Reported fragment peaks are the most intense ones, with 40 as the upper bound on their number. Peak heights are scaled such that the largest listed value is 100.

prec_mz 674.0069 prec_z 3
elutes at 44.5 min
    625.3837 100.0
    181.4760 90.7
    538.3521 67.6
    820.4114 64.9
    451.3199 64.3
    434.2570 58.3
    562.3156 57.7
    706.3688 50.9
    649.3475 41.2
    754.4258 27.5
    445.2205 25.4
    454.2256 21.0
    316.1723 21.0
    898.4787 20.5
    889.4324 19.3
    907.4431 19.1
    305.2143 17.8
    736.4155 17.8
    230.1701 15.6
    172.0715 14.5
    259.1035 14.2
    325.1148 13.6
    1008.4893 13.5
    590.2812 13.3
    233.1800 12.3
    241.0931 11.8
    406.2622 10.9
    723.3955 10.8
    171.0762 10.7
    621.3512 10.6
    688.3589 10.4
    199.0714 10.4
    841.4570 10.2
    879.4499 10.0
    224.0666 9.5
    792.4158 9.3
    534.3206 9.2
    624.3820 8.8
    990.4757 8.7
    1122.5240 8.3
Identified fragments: {"int GN": 172.07, "int SGN-H2O": 241.09, "int SGN": 259.10, "intact tag": 305.21, "a1": 406.26, "b1": 434.26, "y1": 451.32, "a2": 534.32, "y2": 538.35, "b2": 562.32, "a3": 621.35, "y3": 625.38, "b3": 649.35, "b4-H2O": 688.36, "b4": 706.37, "y4-H2O": 736.42, "y4": 754.43, "a5": 792.42, "b5": 820.41, "y5": 841.46, "a6": 879.45, "b6-H2O": 889.43, "y6": 898.48, "b6": 907.44, "b7-H2O": 990.48, "b7": 1008.49, "b8": 1122.52}
Peptide call: (tmtpro)-EQSGNSTNGSESSK(tmtpro)
ID confidence: confident, 99%
PTMs: a TMTpro tag on the N-terminus and a TMTpro tag on K14
Elemental formula: C68[13C]14H136N20[15N]4O34
Theoretical neutral mass: 2019.0002 Da
Matched intensity: 74%
Protein: Trans-acting transcription factor 1 (Sp1, G3X8Q0)
Precursor neutral mass: 2018.999 Da

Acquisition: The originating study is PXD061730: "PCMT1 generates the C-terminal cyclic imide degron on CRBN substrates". Organisms in this study: Homo sapiens and Mus musculus. Sample details: run type: fraction series; material: hippocampus; tmt channels: wild type and Crbn knockout mice (4 each); fraction: 7. The proteins were cleaved with trypsin. These are HCD spectra acquired on Orbitrap Eclipse.